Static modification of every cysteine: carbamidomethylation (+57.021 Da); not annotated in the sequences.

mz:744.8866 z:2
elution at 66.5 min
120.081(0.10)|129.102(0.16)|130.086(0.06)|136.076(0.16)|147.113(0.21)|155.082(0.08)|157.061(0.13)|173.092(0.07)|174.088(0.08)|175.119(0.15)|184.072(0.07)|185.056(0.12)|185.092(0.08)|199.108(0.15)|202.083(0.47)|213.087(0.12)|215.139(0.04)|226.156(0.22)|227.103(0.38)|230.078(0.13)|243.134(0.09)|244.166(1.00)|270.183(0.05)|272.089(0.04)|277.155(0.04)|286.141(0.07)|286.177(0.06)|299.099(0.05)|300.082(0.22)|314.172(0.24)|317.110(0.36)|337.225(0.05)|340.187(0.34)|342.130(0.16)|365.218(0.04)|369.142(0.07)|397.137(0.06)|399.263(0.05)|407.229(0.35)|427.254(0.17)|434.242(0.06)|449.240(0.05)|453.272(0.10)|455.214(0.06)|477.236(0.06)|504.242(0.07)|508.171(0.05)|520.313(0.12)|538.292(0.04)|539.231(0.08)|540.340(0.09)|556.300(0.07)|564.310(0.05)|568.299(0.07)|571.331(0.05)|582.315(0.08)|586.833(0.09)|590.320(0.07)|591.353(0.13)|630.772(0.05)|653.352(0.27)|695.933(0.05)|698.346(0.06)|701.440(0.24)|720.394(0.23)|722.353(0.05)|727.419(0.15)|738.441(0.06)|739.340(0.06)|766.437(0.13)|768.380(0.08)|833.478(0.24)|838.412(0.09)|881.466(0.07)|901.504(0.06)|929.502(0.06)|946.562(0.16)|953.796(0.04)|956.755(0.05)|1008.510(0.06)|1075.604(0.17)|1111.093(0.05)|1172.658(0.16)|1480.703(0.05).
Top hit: SNDPELLEALYPK (very strong)
Mods: none
Chemical formula: C67H105N15O23
Monoisotopic mass: 1487.7508 Da
Intensity explained: 70%
Cleavages seen: 11 of 12
Organism: Homo sapiens
Order taken from the database: S1-N2
Fragment annotation: y(1)-H2O (129.102), y(1)-NH3 (130.086), immonium Y (136.076), y(1) (147.113), a(2) (174.088), b(2)-H2O (184.072), b(2)-NH3 (185.056), int DP-CO (185.092), int PE-CO (199.108), b(2) (202.083), int DP (213.087), int EL-CO (215.139), y(2)-H2O (226.156), int PE (227.103), int ND (230.078), int EL (243.134), y(2) (244.166), int LY (277.155), b(3)-H2O (299.099), b(3)-NH3 (300.082), int LEA (314.172), b(3) (317.110), int PEL (340.187), int DPE (342.130), b(4)-NH3 (397.137), y(3) (407.229), int LLEA (427.254), int PELL (453.272), int DPEL (455.214), int EALY (477.236), y(4) (520.313), int PELLE (582.315), y(10)²⁺ (586.833), y(5) (591.353), int PELLEA (653.352), y(6) (720.394), y(7) (833.478), y(8) (946.562), y(9) (1075.604), y(10) (1172.658)

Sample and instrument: This sample is of Homo sapiens origin. Sample details: clinical group: histologically normal; time: adult; material: heart; extract: basic reversed-phase peptide fractionation; method: basic reversed-phase fractionation, LTQ Orbitrap Elite; fraction: 07. Peptides were fragmented with HCD.